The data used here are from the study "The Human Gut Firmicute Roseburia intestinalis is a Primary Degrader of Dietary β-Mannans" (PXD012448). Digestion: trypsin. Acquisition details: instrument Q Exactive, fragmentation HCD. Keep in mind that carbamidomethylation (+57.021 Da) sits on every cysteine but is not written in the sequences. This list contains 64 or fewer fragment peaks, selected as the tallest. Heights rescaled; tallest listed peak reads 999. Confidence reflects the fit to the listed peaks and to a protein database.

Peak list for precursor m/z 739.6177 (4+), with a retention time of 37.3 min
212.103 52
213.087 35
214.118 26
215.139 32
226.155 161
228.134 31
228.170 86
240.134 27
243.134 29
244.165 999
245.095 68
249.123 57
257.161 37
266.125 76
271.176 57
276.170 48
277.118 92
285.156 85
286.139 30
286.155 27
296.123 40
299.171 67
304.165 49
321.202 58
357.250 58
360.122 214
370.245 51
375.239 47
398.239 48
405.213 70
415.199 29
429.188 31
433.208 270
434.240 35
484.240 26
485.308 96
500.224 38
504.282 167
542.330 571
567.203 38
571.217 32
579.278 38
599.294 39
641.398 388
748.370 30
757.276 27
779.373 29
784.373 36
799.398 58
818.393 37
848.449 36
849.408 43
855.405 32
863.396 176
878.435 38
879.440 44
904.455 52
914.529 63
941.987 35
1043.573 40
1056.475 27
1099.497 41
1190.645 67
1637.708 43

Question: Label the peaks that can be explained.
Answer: 212.103 = internal PN, 213.087 = internal DP, 214.118 = internal VGG, 226.155 = y2-H2O, 228.170 = b2, 244.165 = y2, 245.095 = internal PM[Oxidation], 249.123 = internal TF, 276.170 = internal KF, 277.118 = internal FE, 285.156 = internal VGGA, 299.171 = internal GGAI, 321.202 = y7++, 357.250 = y3, 360.122 = internal PM[Oxidation]D, 375.239 = b3, 405.213 = internal KFE, 485.308 = y5, 504.282 = b4, 542.330 = y6, 571.217 = internal PM[Oxidation]DPN, 641.398 = y7, 748.370 = b6, 799.398 = b7-CH4SO, 848.449 = y16++, 863.396 = b7, 904.455 = y17-NH3++, 914.529 = y10, 1043.573 = y11, 1056.475 = b9-H2O, 1099.497 = b19-H2O++, 1190.645 = y12, 1637.708 = b14

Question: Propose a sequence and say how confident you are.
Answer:
- VKFEPM[Oxidation]DPNGEETFKFESSVVGGAIPK (0.99)

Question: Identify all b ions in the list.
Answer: b2, b3, b4, b6, b7 and b14.

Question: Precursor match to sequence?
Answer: Theoretical m/z = 739.6166, thus error = +1.5 ppm.